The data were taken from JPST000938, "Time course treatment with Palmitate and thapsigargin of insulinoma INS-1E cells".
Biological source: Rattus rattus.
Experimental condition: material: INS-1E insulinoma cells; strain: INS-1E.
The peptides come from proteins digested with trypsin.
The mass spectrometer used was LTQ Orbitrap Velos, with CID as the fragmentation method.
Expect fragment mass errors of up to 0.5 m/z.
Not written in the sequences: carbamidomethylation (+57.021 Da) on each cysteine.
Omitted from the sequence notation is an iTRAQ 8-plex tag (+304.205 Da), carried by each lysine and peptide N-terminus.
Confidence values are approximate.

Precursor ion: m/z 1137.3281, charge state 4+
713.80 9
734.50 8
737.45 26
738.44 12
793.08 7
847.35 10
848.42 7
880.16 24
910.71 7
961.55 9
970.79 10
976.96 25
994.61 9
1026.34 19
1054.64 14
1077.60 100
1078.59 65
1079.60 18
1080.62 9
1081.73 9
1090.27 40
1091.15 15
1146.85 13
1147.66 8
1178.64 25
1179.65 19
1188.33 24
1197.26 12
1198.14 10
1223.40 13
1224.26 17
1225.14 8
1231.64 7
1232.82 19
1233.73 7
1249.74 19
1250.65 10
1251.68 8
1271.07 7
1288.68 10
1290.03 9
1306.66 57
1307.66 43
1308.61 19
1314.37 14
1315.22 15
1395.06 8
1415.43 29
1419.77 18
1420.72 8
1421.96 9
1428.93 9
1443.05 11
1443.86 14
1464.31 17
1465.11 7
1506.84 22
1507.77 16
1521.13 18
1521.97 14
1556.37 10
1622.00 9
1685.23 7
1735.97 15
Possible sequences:
* EGNELFKCGDYEGALTAYTQALSLGATPQDQAILHR, 99%
PTMs: only the fixed ones | Share of listed intensity explained: 62% | Bond coverage: 20 of 35 | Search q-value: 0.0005 | Observed mass: 4545.283 Da
Peak identities: 734.50 b4, 737.45 y6, 738.44 y6 iso1, 847.35 b5, 880.16 b10^2+, 961.55 b11^2+, 994.61 b6, 1054.64 b13^2+, 1077.60 y9, 1078.59 y9 iso1, 1090.27 b14^2+, 1146.85 b15^2+, 1178.64 y10, 1179.65 y10 iso1, 1197.26 b16^2+, 1231.64 y11-18, 1232.82 b17^2+, 1249.74 y11, 1250.65 y11 iso1, 1288.68 y12-18, 1306.66 y12, 1307.66 y12 iso1, 1314.37 b18^2+, 1395.06 y26^2+, 1419.77 y13, 1420.72 y13 iso1, 1428.93 b20^2+, 1464.31 b21^2+, 1506.84 y14, 1507.77 y14 iso1, 1685.23 b26^2+